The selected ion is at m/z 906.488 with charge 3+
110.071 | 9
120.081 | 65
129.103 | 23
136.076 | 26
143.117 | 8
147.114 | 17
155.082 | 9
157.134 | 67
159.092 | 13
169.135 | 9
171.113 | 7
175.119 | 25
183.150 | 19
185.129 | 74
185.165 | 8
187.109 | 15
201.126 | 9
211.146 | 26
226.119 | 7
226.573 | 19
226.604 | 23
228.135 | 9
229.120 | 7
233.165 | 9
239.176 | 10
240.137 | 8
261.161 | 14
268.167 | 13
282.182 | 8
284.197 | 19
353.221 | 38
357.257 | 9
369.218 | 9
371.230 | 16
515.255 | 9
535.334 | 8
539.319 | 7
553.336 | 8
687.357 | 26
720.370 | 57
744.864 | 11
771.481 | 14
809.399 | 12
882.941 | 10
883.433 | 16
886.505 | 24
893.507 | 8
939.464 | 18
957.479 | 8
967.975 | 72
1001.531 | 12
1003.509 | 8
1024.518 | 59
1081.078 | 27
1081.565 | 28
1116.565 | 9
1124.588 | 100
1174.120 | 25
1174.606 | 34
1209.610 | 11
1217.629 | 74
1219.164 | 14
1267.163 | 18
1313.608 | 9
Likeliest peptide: ALVSVSLIGLFEDRTDDDLAAEVLR
Confidence: high, 99%
Mods: none
Calculated mass: 2716.4283 Da
Bond coverage: 17 of 24
Organism: Arabidopsis thaliana
Measured neutral mass: 2716.442 Da
Residues whose order the peaks leave open: A1-L2, R14-T15, L19-L24
Peak assignments: 175.119: y1 | 771.481: y7 | 886.505: y8 | 1001.531: y9 | 1116.565: y10 | 687.357: y12^2 | 744.864: y13^2 | 809.399: y14^2 | 882.941: y15^2 | 939.464: y16^2 | 967.975: y17^2 | 1024.518: y18^2 | 1081.078: y19^2 | 1124.588: y20^2 | 1174.120: y21^2 | 1217.629: y22^2 | 1267.163: y23^2 | 185.129: b2 | 284.197: b3 | 371.230: b4 | 353.221: b4-H2O | 539.319: b6-H2O | 157.134: a2 | 143.117: int(IG-CO) | 171.113: int(IG) | 187.109: int(VS) | 201.126: int(SL) | 229.120: int(DL) | 233.165: int(LF-CO) | 261.161: int(LF) | 120.081: Imm-F

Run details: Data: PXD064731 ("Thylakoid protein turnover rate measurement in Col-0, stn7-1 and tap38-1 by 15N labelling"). Sample species: Arabidopsis thaliana. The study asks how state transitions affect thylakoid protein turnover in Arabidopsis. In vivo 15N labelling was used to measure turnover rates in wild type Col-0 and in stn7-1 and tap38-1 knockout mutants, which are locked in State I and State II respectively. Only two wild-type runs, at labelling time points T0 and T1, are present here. Sample details: strain: Col-0; genotype: wild type; treatment: 15N metabolic labelling. Digestion was done with trypsin. Precursors were fragmented using HCD; instrument: Orbitrap Exploris 240.